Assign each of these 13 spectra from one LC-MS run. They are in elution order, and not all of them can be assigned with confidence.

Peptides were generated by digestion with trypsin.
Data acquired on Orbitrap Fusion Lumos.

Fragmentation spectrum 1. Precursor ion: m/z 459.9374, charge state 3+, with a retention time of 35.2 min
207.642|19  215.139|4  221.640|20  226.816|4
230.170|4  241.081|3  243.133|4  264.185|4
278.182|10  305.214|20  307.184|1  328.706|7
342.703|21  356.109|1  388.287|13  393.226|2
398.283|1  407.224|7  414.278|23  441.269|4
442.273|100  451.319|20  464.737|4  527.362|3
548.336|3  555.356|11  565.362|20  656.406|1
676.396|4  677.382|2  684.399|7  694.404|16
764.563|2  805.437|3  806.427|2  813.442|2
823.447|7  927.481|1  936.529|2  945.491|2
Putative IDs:
1. VVRSLEDQK[+304.2071], probability 0.85
Modifications: a TMTpro tag on K9
Intensity explained: 73%
Peak labels:
mz,ion
451.32,y1
694.40,y3
823.45,y4
936.53,y5
442.27,b4
221.64,b4++
555.36,b5
278.18,b5++
684.40,b6
342.70,b6++
927.48,b8
676.40,y3-H2O
677.38,y3-NH3
805.44,y4-H2O
806.43,y4-NH3
414.28,a4
527.36,a5
656.41,a6
215.14,int(LE-CO)
243.13,int(LE)
305.21,intact tag

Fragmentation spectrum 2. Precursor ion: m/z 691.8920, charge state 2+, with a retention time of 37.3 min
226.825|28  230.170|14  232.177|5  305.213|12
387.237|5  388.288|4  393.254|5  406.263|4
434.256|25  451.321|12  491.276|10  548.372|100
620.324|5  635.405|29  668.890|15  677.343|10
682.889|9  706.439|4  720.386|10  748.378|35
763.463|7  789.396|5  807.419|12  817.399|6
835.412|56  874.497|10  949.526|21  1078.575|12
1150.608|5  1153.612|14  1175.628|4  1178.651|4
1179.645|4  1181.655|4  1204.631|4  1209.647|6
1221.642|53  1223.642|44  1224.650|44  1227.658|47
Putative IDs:
1. [+304.2071]-EGT[+27.9949]GASPK[+304.2071], probability 0.90
Modifications: a TMTpro tag on the N-terminus, formylation on T3 and a TMTpro tag on K8
Intensity explained: 54%
Peak labels:
mz,ion
451.32,y1
548.37,y2
635.41,y3
706.44,y4
763.46,y5
949.53,y7
434.26,b1
491.28,b2
620.32,b3
677.34,b4
748.38,b5
835.41,b6
874.50,y6-H2O
817.40,b6-H2O
406.26,a1
720.39,a5
807.42,a6
682.89,parent-H2O++
305.21,intact tag

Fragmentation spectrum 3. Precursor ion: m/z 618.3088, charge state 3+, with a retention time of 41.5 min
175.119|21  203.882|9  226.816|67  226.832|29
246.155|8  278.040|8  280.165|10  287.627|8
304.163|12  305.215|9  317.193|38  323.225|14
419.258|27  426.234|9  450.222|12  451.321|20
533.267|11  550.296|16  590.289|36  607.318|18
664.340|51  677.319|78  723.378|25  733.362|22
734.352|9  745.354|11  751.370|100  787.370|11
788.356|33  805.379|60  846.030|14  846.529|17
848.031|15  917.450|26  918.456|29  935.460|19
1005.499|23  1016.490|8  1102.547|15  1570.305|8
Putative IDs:
1. [+304.2071]-NMGGSPSIQSGTDAAR, probability 0.99
Modifications: a TMTpro tag on the N-terminus
Intensity explained: 73%
Peak labels:
mz,ion
175.12,y1
246.16,y2
317.19,y3
533.27,y5
590.29,y6
677.32,y7
805.38,y8
918.46,y9
1005.50,y10
1102.55,y11
419.26,b1
550.30,b2
607.32,b3
664.34,b4
751.37,b5
935.46,b7
787.37,y8-H2O
788.36,y8-NH3
733.36,b5-H2O
734.35,b5-NH3
917.45,b7-H2O
723.38,a5
426.23,int(PSIQ)
305.22,intact tag

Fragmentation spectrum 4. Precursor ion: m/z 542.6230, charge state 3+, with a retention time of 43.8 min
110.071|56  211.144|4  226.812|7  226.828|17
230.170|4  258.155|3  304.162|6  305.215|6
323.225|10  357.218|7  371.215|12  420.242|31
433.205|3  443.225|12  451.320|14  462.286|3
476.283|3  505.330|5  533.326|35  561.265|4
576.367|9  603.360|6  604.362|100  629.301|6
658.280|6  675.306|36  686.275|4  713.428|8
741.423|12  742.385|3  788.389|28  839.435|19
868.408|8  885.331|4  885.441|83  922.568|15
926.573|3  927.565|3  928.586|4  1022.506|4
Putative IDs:
1. [+304.2071]-DIAHPLNQET[+27.9949]R, probability 0.90
Modifications: a TMTpro tag on the N-terminus and formylation on T10
Intensity explained: 77%
Peak labels:
mz,ion
304.16,y2
433.21,y3
561.27,y4
675.31,y5
788.39,y6
885.44,y7
443.23,y7++
1022.51,y8
420.24,b1
533.33,b2
604.36,b3
741.42,b4
371.22,b4++
476.28,b6++
658.28,y5-NH3
505.33,a2
576.37,a3
713.43,a4
211.14,int(PL)
110.07,immonium H
305.22,intact tag

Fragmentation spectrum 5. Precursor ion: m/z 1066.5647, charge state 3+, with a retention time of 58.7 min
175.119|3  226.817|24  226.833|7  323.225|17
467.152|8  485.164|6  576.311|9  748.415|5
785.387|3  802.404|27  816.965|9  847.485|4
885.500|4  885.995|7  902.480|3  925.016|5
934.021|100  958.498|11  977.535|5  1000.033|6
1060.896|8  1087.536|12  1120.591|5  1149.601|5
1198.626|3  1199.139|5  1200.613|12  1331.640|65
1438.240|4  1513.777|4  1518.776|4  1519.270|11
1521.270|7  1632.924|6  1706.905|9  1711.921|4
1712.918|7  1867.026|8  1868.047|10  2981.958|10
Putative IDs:
1. [+304.2071]-N[-17.0265]NGSEVQSLDPHK[+304.2071]IEGVPESNISR, probability 0.15
2. [+304.2071]-NN[-17.0265]GSEVQSLDPHK[+304.2071]IEGVPESNISR, probability 0.15
3. [+304.2071]-NNGSEVQ[-17.0265]SLDPHK[+304.2071]IEGVPESNISR, probability 0.05
Peak labels, taking the likeliest candidate:
mz,ion
175.12,y1
576.31,y5
802.40,y7
958.50,y9
1087.54,y10
1200.61,y11
1632.92,y12
816.97,y12++
885.50,y13++
1867.03,y14
934.02,y14++
1331.64,b10
1120.59,b15++
925.02,y14-H2O++
886.00,y13++ iso1

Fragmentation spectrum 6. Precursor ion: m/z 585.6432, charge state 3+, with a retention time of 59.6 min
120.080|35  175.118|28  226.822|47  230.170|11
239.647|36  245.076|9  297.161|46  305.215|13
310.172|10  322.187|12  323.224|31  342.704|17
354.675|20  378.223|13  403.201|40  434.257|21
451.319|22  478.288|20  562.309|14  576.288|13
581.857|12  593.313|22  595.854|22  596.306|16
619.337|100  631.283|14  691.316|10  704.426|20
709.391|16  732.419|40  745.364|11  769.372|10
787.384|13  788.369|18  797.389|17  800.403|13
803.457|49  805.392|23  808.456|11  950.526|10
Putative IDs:
1. [+304.2071]-EQGIAFPN[+0.9840]DFRR, probability 0.99
Modifications: a TMTpro tag on the N-terminus and deamidation on N8
Intensity explained: 67%
Peak labels:
mz,ion
175.12,y1
478.29,y3
239.65,y3++
593.31,y4
297.16,y4++
354.68,y5++
805.39,y6
403.20,y6++
434.26,b1
562.31,b2
619.34,b3
732.42,b4
803.46,b5
950.53,b6
576.29,y4-NH3
691.32,y5-NH3
787.38,y6-H2O
788.37,y6-NH3
704.43,a4
631.28,int(PN[+0.9840]DFR)
120.08,immonium F
305.22,intact tag

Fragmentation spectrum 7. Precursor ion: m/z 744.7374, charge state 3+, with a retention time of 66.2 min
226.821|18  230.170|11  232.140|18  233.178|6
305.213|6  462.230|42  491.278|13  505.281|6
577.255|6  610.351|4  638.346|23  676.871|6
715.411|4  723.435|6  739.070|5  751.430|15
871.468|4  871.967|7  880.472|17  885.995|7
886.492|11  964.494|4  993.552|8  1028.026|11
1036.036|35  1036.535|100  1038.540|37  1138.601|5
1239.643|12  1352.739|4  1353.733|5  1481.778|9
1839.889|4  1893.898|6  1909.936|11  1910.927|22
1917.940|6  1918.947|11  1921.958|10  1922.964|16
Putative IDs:
1. [+304.2071]-GEFIEITEK[+304.2071]DTEGR, probability 0.99
Modifications: a TMTpro tag on the N-terminus and a TMTpro tag on K9
Intensity explained: 44%
Cleavage: one end was not made by the enzyme
Peak labels:
mz,ion
232.14,y2
462.23,y4
577.26,y5
505.28,y6++
1138.60,y7
1239.64,y8
1352.74,y9
676.87,y9++
1481.78,y10
871.47,y12++
491.28,b2
638.35,b3
751.43,b4
880.47,b5
993.55,b6
886.00,b10++
610.35,a3
723.44,a4
739.07,parent-NH3+++
305.21,intact tag
871.97,y12++ iso1
886.49,b10++ iso1
1353.73,y9 iso1

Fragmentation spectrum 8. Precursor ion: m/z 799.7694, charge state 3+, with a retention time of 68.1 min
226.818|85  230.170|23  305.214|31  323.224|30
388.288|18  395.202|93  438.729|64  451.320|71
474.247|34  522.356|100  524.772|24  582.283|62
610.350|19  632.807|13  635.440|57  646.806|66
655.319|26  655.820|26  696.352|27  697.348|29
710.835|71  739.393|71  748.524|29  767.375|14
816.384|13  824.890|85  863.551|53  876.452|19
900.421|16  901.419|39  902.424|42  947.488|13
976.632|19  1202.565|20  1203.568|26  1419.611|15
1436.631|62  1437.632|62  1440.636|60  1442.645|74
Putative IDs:
1. [+304.2071]-YAAEHATDEQIDLLAK[+304.2071] selected as M+1, probability 0.99
Modifications: a TMTpro tag on the N-terminus and a TMTpro tag on K16
Intensity explained: 54%
Peak labels:
mz,ion
451.32,y1
522.36,y2
635.44,y3
748.52,y4
863.55,y5
976.63,y6
610.35,b3
739.39,b4
876.45,b5
438.73,b5++
947.49,b6
474.25,b6++
524.77,b7++
582.28,b8++
646.81,b9++
710.84,b10++
767.38,b11++
824.89,b12++
816.38,b12-NH3++
305.21,intact tag

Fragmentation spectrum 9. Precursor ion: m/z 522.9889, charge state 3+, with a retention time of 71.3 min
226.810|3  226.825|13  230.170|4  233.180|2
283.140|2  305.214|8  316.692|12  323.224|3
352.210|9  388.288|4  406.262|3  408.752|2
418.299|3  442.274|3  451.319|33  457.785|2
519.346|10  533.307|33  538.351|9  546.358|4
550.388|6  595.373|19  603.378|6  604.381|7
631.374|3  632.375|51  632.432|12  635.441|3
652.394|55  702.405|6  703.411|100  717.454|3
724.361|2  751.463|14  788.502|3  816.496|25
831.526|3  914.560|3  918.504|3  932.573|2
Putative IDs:
1. [+304.2071]-PMVAIVGGSK[+304.2071], probability 0.99
Modifications: a TMTpro tag on the N-terminus and a TMTpro tag on K10
Intensity explained: 73%
Peak labels:
mz,ion
451.32,y1
538.35,y2
595.37,y3
652.39,y4
751.46,y5
533.31,b2
632.38,b3
703.41,b4
816.50,b5
604.38,a3
788.50,a5
305.21,intact tag

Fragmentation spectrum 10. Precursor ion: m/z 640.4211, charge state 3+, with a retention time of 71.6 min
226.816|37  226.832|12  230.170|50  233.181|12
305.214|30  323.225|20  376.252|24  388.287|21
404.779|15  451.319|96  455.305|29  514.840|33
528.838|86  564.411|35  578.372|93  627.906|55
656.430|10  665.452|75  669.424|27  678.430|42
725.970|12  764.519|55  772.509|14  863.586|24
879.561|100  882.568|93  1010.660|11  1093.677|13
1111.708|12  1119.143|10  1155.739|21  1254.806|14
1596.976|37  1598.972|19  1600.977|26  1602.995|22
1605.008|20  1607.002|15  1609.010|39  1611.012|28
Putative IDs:
1. [+304.2071]-AK[+304.2071]TFVVTLK[+304.2071], probability 0.99
Modifications: a TMTpro tag on the N-terminus, a TMTpro tag on K2 and a TMTpro tag on K9
Intensity explained: 53%
Cleavage: one end was not made by the enzyme
Peak labels:
mz,ion
451.32,y1
665.45,y3
764.52,y4
863.59,y5
1010.66,y6
1111.71,y7
772.51,y8++
376.25,b1
404.78,b2++
455.31,b3++
528.84,b4++
1155.74,b5
578.37,b5++
1254.81,b6
627.91,b6++
678.43,b7++
669.42,b7-H2O++
725.97,b8-H2O++
305.21,intact tag

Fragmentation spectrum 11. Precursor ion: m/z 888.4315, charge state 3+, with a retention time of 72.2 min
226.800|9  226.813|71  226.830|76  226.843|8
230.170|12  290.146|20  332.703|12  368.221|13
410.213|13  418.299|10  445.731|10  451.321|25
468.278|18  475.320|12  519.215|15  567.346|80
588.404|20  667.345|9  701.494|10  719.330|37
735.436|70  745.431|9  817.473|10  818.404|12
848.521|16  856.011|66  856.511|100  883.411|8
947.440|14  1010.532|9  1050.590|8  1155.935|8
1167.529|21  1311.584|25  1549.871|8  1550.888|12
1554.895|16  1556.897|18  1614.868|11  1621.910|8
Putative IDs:
1. [+304.2071]-YVPALSDATEGSGYEVSINDDR selected as M+1, probability 0.99
Modifications: a TMTpro tag on the N-terminus
Intensity explained: 35%
Peak labels:
mz,ion
290.15,y2
519.22,y4
719.33,y6
818.40,y7
947.44,y8
1167.53,y10
1311.58,y12
468.28,b1
567.35,b2
735.44,b4
848.52,b5

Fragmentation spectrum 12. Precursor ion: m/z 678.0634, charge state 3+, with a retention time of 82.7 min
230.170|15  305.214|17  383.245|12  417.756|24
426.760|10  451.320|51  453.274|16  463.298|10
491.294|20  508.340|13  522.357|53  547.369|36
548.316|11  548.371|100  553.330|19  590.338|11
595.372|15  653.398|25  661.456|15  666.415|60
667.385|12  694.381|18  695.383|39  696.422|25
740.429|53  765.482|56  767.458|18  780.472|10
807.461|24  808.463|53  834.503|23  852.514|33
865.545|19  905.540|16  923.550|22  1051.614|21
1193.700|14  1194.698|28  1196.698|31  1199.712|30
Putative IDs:
1. [+304.2071]-FTLVSAQQLSMAK[+304.2071], probability 0.80
2. [+304.2071]-FTLVSAQQLAM[+15.9949]AK[+304.2071], probability 0.20
Peak labels, taking the likeliest candidate:
mz,ion
451.32,y1
522.36,y2
653.40,y3
740.43,y4
491.29,y6++
553.33,b2
666.42,b3
765.48,b4
852.51,b5
923.55,b6
1051.61,b7
834.50,b5-H2O
905.54,b6-H2O
305.21,intact tag

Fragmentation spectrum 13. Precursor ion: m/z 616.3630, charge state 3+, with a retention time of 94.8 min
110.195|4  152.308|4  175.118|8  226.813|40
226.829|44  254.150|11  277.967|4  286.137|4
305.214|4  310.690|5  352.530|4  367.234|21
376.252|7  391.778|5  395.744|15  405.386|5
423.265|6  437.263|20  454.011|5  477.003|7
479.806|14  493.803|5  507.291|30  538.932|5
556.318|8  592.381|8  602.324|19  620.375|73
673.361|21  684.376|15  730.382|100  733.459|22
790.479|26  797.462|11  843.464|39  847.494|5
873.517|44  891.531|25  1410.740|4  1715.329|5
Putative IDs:
1. [+304.2071]-AMLLGTLLGAGS[+27.9949]ALAR, probability 0.85
Modifications: a TMTpro tag on the N-terminus and formylation on S12
Intensity explained: 61%
Peak labels:
mz,ion
175.12,y1
602.32,y6
673.36,y7
730.38,y8
843.46,y9
376.25,b1
507.29,b2
620.38,b3
733.46,b4
790.48,b5
891.53,b6
873.52,b6-H2O
592.38,a3
305.21,intact tag